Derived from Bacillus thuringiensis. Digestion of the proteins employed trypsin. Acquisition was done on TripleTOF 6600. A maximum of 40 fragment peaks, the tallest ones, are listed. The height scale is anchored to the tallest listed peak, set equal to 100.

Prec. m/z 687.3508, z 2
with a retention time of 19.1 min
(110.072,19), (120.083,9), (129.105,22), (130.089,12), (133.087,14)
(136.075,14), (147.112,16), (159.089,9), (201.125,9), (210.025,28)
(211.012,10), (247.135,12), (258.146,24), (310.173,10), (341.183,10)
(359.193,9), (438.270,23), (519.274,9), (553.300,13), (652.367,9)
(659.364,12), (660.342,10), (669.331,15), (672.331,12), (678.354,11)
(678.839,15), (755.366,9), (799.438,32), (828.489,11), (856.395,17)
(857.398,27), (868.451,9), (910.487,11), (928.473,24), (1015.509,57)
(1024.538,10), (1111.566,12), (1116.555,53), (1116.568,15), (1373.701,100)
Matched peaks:
- 147.112: y1 +K
- 310.173: y2 +Y
- 438.270: y3 +K
- 553.300: y4 +D
- 652.367: y5 +V
- 799.438: y6 +F
- 928.473: y7 +E
- 1015.509: y8 +S
- 1116.555: y9 +T
- 258.146: b3 +SGL
- 359.193: b4 +T
- 130.089: y1-NH3
- 341.183: b4-H2O
- 678.354: p-H2O^2+
- 678.839: p-NH3^2+
- 1373.701: p
- 120.083: F immonium
- 136.075: Y immonium
Candidate sequences:
1) SGLTSEFVDKYK: 0.99
Modified residues: none; Molecular formula: C62H96N14O21; Calculated mass: 1372.6874 Da; Bond coverage: 9 of 11; Order not fixed by the main ion series: S1-L3